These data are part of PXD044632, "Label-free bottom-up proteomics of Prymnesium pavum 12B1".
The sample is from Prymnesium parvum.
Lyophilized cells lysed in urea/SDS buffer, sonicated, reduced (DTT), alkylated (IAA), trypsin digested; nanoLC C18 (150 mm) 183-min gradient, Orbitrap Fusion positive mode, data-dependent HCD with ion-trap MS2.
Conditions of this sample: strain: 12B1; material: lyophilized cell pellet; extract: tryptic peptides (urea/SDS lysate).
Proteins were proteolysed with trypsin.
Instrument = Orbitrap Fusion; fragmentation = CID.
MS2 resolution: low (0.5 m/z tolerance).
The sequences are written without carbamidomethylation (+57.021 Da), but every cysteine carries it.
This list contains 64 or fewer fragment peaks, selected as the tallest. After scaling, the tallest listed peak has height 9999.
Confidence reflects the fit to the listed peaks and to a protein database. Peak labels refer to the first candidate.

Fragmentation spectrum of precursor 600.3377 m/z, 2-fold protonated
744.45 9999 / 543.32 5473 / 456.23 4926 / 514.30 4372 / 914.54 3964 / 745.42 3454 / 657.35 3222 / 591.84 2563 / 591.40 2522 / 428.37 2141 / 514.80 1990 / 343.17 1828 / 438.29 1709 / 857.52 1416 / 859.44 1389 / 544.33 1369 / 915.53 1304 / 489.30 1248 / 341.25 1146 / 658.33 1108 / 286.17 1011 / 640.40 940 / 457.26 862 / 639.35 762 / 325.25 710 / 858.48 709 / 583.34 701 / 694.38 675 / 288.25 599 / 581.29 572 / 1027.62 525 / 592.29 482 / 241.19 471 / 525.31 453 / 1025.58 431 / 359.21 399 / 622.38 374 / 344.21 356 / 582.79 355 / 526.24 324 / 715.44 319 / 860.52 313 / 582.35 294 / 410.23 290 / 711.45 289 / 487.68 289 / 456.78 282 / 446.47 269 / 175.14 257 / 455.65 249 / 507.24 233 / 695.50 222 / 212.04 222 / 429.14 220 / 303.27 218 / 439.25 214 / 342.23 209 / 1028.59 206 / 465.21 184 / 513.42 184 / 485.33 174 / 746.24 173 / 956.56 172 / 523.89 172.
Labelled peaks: y1 175.14; y2 288.25; y3 359.21; y6 657.35; y7 744.45; y8 857.52; y9 914.54; y10 1027.62; y10 2+ 514.30; b3 286.17; b4 343.17; b5 456.23; b11 1025.58; y3-H2O 341.25; b4-H2O 325.25; b5-H2O 438.29; a5 428.37; y5 or b6 543.32; b7-NH3 or y6-NH3 640.40; p-H2O 2+ 591.40; y6 13C 658.33; y7 13C 745.42; y8 13C 858.48; y9 13C 915.53; y10 13C 1028.59
Candidate: TALGISNPSALR (99%)
Calculated monoisotopic mass: 1198.6670 Da
Explained intensity: 73%
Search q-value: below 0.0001
From protein: Cell division cycle protein 48 (AB1Y20_016926, A0AB34ICJ4)
Order not shown by the fragments: T1-A2, N7-S9